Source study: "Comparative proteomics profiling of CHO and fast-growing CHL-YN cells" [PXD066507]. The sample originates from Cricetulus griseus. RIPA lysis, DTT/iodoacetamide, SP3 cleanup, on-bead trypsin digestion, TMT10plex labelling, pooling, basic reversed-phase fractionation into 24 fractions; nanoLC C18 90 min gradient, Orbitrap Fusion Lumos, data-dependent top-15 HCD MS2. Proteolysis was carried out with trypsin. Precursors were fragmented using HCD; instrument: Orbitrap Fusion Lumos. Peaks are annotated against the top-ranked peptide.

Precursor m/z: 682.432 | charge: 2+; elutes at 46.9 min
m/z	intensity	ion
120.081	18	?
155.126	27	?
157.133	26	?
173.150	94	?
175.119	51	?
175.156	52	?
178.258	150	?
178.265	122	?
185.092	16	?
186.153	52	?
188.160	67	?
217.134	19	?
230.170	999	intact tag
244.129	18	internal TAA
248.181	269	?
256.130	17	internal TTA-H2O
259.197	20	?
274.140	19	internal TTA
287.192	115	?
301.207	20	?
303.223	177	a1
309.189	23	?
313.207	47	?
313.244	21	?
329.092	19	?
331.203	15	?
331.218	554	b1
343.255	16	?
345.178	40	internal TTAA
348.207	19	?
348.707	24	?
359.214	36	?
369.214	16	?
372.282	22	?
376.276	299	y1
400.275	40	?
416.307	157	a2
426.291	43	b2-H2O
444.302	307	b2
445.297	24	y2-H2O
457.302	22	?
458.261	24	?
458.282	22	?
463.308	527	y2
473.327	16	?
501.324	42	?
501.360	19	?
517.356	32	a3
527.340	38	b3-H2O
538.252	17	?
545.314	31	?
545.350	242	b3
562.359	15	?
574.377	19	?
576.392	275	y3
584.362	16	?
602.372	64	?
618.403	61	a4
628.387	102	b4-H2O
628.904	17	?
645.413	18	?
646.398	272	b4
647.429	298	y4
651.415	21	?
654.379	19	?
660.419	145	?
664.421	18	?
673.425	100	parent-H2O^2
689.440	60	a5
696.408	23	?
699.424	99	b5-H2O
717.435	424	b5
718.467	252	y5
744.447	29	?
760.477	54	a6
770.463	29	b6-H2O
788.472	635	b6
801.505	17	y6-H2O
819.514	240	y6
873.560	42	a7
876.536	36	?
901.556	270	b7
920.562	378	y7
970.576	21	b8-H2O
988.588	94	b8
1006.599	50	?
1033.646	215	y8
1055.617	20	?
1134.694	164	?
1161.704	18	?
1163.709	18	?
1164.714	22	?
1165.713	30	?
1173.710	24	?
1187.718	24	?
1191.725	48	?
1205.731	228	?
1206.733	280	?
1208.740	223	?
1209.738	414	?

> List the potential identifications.
(+229.16)-TITTAAISK(+229.16)
Match probability: 0.99

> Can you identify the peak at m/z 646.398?
m/z 646.398 = b4; the first 4 residues (TITT), charge 1+.

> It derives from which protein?
Diphosphomevalonate decarboxylase (Mvd, G3GRT8), residues 51 to 59.